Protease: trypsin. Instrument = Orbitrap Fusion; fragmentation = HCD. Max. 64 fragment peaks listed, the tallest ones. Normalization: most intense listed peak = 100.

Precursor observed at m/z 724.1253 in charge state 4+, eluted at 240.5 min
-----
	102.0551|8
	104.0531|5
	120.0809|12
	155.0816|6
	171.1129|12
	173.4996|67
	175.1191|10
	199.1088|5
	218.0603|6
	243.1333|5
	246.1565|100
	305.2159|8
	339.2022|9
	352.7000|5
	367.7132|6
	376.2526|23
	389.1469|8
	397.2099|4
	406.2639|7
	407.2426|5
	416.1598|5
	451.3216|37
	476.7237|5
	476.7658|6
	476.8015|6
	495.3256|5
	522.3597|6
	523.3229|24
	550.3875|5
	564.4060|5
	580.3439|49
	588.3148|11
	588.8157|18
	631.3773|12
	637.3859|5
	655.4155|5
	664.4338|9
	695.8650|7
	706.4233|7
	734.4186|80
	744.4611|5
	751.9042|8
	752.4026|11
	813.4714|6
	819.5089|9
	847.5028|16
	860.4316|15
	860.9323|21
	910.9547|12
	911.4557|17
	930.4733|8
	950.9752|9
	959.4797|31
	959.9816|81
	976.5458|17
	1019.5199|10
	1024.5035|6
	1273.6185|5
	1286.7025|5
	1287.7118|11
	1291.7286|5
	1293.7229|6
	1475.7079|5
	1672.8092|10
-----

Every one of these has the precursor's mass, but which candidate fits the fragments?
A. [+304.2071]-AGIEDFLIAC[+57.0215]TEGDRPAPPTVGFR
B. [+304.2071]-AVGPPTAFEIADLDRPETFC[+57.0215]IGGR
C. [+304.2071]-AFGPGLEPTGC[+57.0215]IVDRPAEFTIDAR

Choose C, [+304.2071]-AFGPGLEPTGC[+57.0215]IVDRPAEFTIDAR. Counting the matched b and y ions gives 2 for A, 4 for B and 14 for C.

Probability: 99%
Ion assignments: 175.1191: y1; 246.1565: y2; 1019.5199: y9; 588.3148: y10++; 751.9042: y13++; 860.4316: y15++; 910.9547: y16++; 959.4797: y17++; 376.2526: b1; 523.3229: b2; 580.3439: b3; 734.4186: b5; 847.5028: b6; 976.5458: b7; 1273.6185: y11-NH3; 950.9752: y17-NH3++; 495.3256: a2; 706.4233: a5; 819.5089: a6; 155.0816: internal-GP; 171.1129: internal-GL; 199.1088: internal-PT; 218.0603: internal-GC[+57.0215]; 243.1333: internal-LE; 397.2099: internal-PGLE; 416.1598: internal-PTGC[+57.0215]; 102.0551: imm E; 120.0809: imm F; 305.2159: intact tag; 752.4026: y13++ M+1; 860.9323: y15++ M+1; 911.4557: y16++ M+1